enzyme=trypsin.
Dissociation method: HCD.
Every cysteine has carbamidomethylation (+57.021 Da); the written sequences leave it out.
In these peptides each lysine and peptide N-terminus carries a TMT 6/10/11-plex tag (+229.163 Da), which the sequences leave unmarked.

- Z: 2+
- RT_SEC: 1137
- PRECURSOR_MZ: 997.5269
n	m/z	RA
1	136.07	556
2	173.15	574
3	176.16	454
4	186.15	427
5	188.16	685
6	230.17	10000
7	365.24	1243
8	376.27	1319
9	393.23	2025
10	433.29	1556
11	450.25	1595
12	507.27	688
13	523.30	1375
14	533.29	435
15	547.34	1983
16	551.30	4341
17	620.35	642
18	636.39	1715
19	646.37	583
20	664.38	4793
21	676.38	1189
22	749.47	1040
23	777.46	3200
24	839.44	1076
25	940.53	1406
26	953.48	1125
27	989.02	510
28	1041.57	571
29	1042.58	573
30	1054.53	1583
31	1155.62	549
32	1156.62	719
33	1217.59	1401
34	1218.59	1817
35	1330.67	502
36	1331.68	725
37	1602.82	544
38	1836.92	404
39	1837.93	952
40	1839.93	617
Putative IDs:
#1 YGTLIYTNYENGK: very strong, 99%
Calculated monoisotopic mass: 1993.0562 Da
Cleavages seen: 12 of 12
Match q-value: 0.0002
Observed mass: 1993.039 Da
Stretches of unproven order: none
Fragment annotation: 136.07 (immonium Y); 230.17 (whole tag); 365.24 (a1); 376.27 (y1); 393.23 (b1); 433.29 (y2); 450.25 (b2); 523.30 (a3); 533.29 (b3-H2O); 547.34 (y3); 551.30 (b3); 636.39 (a4); 646.37 (b4-H2O); 664.38 (b4); 676.38 (y4); 749.47 (a5); 777.46 (b5); 839.44 (y5); 940.53 (b6); 953.48 (y6); 989.02 (precursor-NH3++); 1041.57 (b7); 1042.58 (b7 isotope); 1054.53 (y7); 1155.62 (b8); 1156.62 (b8 isotope); 1217.59 (y8); 1218.59 (y8 isotope); 1330.67 (y9); 1331.68 (y9 isotope)